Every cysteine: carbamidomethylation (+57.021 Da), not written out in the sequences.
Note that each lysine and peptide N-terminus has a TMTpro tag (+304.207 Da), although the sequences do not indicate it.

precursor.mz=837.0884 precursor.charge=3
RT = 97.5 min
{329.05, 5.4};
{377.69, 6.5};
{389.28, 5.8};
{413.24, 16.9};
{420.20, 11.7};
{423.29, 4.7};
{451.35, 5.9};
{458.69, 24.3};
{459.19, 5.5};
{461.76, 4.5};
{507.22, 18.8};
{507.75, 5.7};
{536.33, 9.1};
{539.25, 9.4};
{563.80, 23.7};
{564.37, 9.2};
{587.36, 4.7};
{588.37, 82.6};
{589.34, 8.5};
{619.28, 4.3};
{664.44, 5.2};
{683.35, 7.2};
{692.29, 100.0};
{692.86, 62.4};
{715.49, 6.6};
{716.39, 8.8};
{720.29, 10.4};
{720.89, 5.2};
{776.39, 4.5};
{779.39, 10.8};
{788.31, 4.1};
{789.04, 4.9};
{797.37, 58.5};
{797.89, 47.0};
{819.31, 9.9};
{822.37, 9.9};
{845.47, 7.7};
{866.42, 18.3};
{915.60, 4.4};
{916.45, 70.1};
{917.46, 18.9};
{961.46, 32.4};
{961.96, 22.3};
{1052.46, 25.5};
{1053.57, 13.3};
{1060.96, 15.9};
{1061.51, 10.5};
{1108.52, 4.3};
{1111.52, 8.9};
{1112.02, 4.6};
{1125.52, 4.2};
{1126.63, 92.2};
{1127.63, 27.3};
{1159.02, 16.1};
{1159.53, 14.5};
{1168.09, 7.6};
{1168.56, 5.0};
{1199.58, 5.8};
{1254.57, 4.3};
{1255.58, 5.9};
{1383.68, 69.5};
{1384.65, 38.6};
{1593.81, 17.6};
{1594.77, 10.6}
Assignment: DPAPCAPLPSFWSDQFTLR
P(correct): 99%
Chemical formula: C109[13C]7H170N26[15N]2O32S; Mass error: +0.1 ppm; Bond coverage: 15 of 18; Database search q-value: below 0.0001; Protein's organism: Streptomyces formicae; Observed mass: 2508.243 Da; Order taken from the database: P2-A3, P4-C5, P9-S10
Explained peaks:
{329.05, 5.4} [n/a];
{377.69, 6.5} [n/a];
{389.28, 5.8} [y3];
{413.24, 16.9} [n/a];
{420.20, 11.7} [b1];
{423.29, 4.7} [n/a];
{451.35, 5.9} [n/a];
{458.69, 24.3} [b6(2+)];
{459.19, 5.5} [n/a];
{461.76, 4.5} [n/a];
{507.22, 18.8} [b7(2+)];
{507.75, 5.7} [n/a];
{536.33, 9.1} [y4];
{539.25, 9.4} [n/a];
{563.80, 23.7} [b8(2+)];
{564.37, 9.2} [n/a];
{587.36, 4.7} [n/a];
{588.37, 82.6} [b3];
{589.34, 8.5} [b3 M+1];
{619.28, 4.3} [n/a];
{664.44, 5.2} [y5];
{683.35, 7.2} [y11-18(2+)];
{692.29, 100.0} [y11(2+)];
{692.86, 62.4} [n/a];
{715.49, 6.6} [n/a];
{716.39, 8.8} [n/a];
{720.29, 10.4} [b11-18(2+)];
{720.89, 5.2} [n/a];
{776.39, 4.5} [n/a];
{779.39, 10.8} [y6];
{788.31, 4.1} [y13-18(2+)];
{789.04, 4.9} [n/a];
{797.37, 58.5} [y13(2+)];
{797.89, 47.0} [n/a];
{819.31, 9.9} [n/a];
{822.37, 9.9} [b12(2+)];
{845.47, 7.7} [b5];
{866.42, 18.3} [y7];
{915.60, 4.4} [n/a];
{916.45, 70.1} [b6];
{917.46, 18.9} [b6 M+1];
{961.46, 32.4} [y16(2+)];
{961.96, 22.3} [n/a];
{1052.46, 25.5} [y8];
{1053.57, 13.3} [y8 M+1];
{1060.96, 15.9} [b16(2+)];
{1061.51, 10.5} [n/a];
{1108.52, 4.3} [b8-18];
{1111.52, 8.9} [b17(2+)];
{1112.02, 4.6} [n/a];
{1125.52, 4.2} [n/a];
{1126.63, 92.2} [b8];
{1127.63, 27.3} [b8 M+1];
{1159.02, 16.1} [b18-18(2+)];
{1159.53, 14.5} [n/a];
{1168.09, 7.6} [b18(2+)];
{1168.56, 5.0} [n/a];
{1199.58, 5.8} [y9];
{1254.57, 4.3} [n/a];
{1255.58, 5.9} [n/a];
{1383.68, 69.5} [y11];
{1384.65, 38.6} [y11 M+1];
{1593.81, 17.6} [y13];
{1594.77, 10.6} [y13 M+1]

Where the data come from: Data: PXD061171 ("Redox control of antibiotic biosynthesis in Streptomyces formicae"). Sample: Streptomyces formicae. Conditions of this sample: material: whole-cell biomass; medium: SFM agar; time: 5 days growth. For digestion, trypsin was used. Spectra were acquired by CID fragmentation; the instrument was Orbitrap Eclipse. Fragment m/z values are accurate only to about 0.5.